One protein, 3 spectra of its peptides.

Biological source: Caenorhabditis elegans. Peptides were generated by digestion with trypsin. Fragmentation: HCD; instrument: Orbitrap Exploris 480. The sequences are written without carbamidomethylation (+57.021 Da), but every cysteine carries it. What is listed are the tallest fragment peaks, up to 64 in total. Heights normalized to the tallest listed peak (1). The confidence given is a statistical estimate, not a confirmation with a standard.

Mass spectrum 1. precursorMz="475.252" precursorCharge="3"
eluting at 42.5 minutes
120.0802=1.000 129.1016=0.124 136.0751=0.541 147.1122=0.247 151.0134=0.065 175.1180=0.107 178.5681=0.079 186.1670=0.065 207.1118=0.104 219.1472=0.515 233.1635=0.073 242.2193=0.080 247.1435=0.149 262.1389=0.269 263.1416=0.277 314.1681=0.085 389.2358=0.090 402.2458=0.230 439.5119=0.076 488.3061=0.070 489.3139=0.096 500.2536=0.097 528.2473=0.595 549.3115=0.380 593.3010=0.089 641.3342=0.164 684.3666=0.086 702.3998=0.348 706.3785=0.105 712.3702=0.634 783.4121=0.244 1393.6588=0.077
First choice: RGANELAYFLNR (confident, 99%)
Identified fragments:
120.0802=1.000[imm(F)] 129.1016=0.124[unknown] 136.0751=0.541[imm(Y)] 147.1122=0.247[unknown] 151.0134=0.065[unknown] 175.1180=0.107[y_1] 178.5681=0.079[unknown] 186.1670=0.065[unknown] 207.1118=0.104[unknown] 219.1472=0.515[unknown] 233.1635=0.073[unknown] 242.2193=0.080[unknown] 247.1435=0.149[unknown] 262.1389=0.269[unknown] 263.1416=0.277[unknown] 314.1681=0.085[internal ELA] 389.2358=0.090[unknown] 402.2458=0.230[y_3] 439.5119=0.076[unknown] 488.3061=0.070[unknown] 489.3139=0.096[unknown] 500.2536=0.097[a_5] 528.2473=0.595[b_5] 549.3115=0.380[y_4] 593.3010=0.089[unknown] 641.3342=0.164[b_6] 684.3666=0.086[unknown] 702.3998=0.348[unknown] 706.3785=0.105[unknown] 712.3702=0.634[b_7] 783.4121=0.244[y_6] 1393.6588=0.077[unknown]

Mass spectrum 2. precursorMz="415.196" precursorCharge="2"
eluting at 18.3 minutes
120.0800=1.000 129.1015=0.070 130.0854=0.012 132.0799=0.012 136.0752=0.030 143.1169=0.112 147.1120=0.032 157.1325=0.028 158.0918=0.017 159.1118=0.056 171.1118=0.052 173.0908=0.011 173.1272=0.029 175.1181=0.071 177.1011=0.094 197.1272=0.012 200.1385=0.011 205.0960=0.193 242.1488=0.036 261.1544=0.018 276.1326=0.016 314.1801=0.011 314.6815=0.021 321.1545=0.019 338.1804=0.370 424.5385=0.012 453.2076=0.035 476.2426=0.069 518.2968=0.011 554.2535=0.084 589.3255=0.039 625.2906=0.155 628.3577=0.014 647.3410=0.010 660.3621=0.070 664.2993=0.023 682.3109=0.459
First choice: FGATDYR (confident, 99%)
Identified fragments:
120.0800=1.000[imm(F)] 129.1015=0.070[unknown] 130.0854=0.012[unknown] 132.0799=0.012[unknown] 136.0752=0.030[imm(Y)] 143.1169=0.112[unknown] 147.1120=0.032[unknown] 157.1325=0.028[unknown] 158.0918=0.017[y_1-NH3] 159.1118=0.056[unknown] 171.1118=0.052[unknown] 173.0908=0.011[internal AT] 173.1272=0.029[unknown] 175.1181=0.071[y_1] 177.1011=0.094[a_2] 197.1272=0.012[unknown] 200.1385=0.011[unknown] 205.0960=0.193[b_2] 242.1488=0.036[unknown] 261.1544=0.018[unknown] 276.1326=0.016[b_3] 314.1801=0.011[unknown] 314.6815=0.021[unknown] 321.1545=0.019[y_2-NH3] 338.1804=0.370[y_2] 424.5385=0.012[unknown] 453.2076=0.035[y_3] 476.2426=0.069[unknown] 518.2968=0.011[unknown] 554.2535=0.084[y_4] 589.3255=0.039[unknown] 625.2906=0.155[y_5] 628.3577=0.014[unknown] 647.3410=0.010[unknown] 660.3621=0.070[unknown] 664.2993=0.023[y_6-H2O] 682.3109=0.459[y_6]

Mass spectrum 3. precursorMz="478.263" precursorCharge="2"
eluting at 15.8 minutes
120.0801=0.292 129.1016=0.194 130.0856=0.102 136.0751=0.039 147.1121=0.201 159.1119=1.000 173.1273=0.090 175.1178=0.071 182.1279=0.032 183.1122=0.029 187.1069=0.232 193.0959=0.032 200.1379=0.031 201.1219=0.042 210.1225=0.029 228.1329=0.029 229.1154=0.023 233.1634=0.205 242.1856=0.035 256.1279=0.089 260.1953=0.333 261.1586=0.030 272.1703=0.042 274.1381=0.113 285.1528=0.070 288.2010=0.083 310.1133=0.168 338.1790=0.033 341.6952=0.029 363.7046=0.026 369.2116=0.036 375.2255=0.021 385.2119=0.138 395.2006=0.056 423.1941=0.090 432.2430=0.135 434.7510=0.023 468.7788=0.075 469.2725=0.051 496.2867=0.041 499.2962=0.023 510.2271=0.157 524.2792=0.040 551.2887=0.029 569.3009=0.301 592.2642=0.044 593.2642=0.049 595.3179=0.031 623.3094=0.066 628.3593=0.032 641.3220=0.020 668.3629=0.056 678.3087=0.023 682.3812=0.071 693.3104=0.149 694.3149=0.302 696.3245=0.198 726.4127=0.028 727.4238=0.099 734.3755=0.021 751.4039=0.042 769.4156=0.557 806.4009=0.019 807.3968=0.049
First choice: SVSIHGDLK (confident, 99%)
Identified fragments:
120.0801=0.292[unknown] 129.1016=0.194[y_1-H2O] 130.0856=0.102[y_1-NH3] 136.0751=0.039[unknown] 147.1121=0.201[y_1] 159.1119=1.000[a_2] 173.1273=0.090[internal SI-CO] 175.1178=0.071[unknown] 182.1279=0.032[unknown] 183.1122=0.029[internal SI-H2O] 187.1069=0.232[b_2] 193.0959=0.032[unknown] 200.1379=0.031[unknown] 201.1219=0.042[internal SI] 210.1225=0.029[unknown] 228.1329=0.029[unknown] 229.1154=0.023[internal DL] 233.1634=0.205[unknown] 242.1856=0.035[y_2-H2O] 256.1279=0.089[b_3-H2O] 260.1953=0.333[y_2] 261.1586=0.030[unknown] 272.1703=0.042[unknown] 274.1381=0.113[b_3] 285.1528=0.070[y_5++] 288.2010=0.083[unknown] 310.1133=0.168[internal HGD] 338.1790=0.033[internal SIH] 341.6952=0.029[y_6++] 363.7046=0.026[unknown] 369.2116=0.036[b_4-H2O] 375.2255=0.021[y_3] 385.2119=0.138[y_7++] 395.2006=0.056[internal SIHG] 423.1941=0.090[internal IHGD] 432.2430=0.135[y_4] 434.7510=0.023[unknown] 468.7788=0.075[unknown] 469.2725=0.051[unknown] 496.2867=0.041[a_5] 499.2962=0.023[unknown] 510.2271=0.157[unknown] 524.2792=0.040[b_5] 551.2887=0.029[y_5-H2O] 569.3009=0.301[y_5] 592.2642=0.044[unknown] 593.2642=0.049[unknown] 595.3179=0.031[unknown] 623.3094=0.066[unknown] 628.3593=0.032[unknown] 641.3220=0.020[unknown] 668.3629=0.056[unknown] 678.3087=0.023[unknown] 682.3812=0.071[y_6] 693.3104=0.149[unknown] 694.3149=0.302[unknown] 696.3245=0.198[b_7] 726.4127=0.028[unknown] 727.4238=0.099[unknown] 734.3755=0.021[unknown] 751.4039=0.042[y_7-H2O] 769.4156=0.557[y_7] 806.4009=0.019[unknown] 807.3968=0.049[unknown]

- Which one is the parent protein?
  RNA helicase (vbh-1, Q65XX1).

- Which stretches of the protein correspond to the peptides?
  RGANELAYFLNR (409-420), SVSIHGDLK (425-433), FGATDYR (548-554).

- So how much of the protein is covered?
  Coverage: 28 of 660 residues, 4%.